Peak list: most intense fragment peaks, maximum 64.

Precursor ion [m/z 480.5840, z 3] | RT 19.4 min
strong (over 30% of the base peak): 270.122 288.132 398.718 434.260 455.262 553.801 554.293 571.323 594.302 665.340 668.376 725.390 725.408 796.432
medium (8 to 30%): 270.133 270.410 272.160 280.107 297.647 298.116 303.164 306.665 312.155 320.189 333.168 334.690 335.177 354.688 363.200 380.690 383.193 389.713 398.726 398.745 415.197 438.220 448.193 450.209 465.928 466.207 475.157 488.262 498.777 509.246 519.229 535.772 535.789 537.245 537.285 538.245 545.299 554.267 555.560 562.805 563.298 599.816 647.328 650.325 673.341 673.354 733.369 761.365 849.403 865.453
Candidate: EWQSLAGPHSSKL
Est. probability: 99%
Close rivals: nothing close
Modifications: none | Elemental formula: C64H98N18O20 | Backbone bonds with an ion: 8 of 12 | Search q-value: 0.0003 | Protein: Peroxisomal bifunctional enzyme (Ehhadh, Q9DBM2) | Neutral mass: 1438.730 Da
Explained peaks:
272.160 internal SLA
288.132 a2
298.116 b2-H2O
303.164 internal SSK
334.690 y6++
354.688 y7-NH3++
363.200 y7++
389.713 y8-H2O++
398.718 y8++
434.260 y4
455.262 y9++
498.777 y10++
538.245 b10-H2O++
553.801 y11-H2O++
554.293 y5-NH3
562.805 y11++
571.323 y5
647.328 y12-NH3++
668.376 y6
725.390 y7
796.432 y8

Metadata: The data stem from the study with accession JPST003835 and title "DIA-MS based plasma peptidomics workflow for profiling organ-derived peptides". The sample was taken from Mus musculus. The experiment did not involve protease digestion of the sample. The data come from timsTOF HT.